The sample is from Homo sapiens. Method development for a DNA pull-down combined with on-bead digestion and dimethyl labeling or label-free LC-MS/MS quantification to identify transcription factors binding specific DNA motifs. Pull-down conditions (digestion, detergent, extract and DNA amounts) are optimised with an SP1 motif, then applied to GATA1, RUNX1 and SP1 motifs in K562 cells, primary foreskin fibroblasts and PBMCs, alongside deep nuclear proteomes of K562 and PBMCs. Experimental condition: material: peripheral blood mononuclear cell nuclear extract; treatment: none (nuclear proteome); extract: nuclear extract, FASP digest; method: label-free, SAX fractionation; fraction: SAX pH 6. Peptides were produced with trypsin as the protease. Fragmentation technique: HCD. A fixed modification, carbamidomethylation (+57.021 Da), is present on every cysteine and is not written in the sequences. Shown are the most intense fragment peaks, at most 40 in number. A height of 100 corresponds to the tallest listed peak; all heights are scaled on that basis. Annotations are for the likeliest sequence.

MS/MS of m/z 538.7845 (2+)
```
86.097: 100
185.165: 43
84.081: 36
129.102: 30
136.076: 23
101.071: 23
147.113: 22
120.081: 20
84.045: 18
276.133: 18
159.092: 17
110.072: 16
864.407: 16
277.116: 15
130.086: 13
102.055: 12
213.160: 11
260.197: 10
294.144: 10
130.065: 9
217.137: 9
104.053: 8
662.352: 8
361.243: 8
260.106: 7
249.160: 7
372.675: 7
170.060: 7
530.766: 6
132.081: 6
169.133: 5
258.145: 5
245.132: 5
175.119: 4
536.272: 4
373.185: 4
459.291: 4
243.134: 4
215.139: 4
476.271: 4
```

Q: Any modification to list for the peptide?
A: Yes, report deamidation on N6.

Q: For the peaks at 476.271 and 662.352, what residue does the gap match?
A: With a residue mass of 186.079, tryptophan (W) matches the gap of 186.081.

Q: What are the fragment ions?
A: 84.081 is imm K-17, 86.097 is imm L/I, 129.102 is y1-18, 130.086 is y1-17, 147.113 is y1, 159.092 is imm W, 185.165 is a2, 213.160 is b2, 215.139 is internal TL, 260.197 is y2, 361.243 is y3, 476.271 is y4, 662.352 is y5, 864.407 is y7

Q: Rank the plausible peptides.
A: LVSDWN(deam)TLK (confidence 0.99)

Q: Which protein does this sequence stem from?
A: Bargin (BARGIN, Q6ZT62), residues 156 to 164; the same sequence is also encoded elsewhere (other genes: 1).

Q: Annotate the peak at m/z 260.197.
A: mz=260.197; ion=y2; description=the last 2 residues (LK), charge 1+

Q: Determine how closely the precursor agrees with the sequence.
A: Calc. m/z 538.7848, error -0.5 ppm.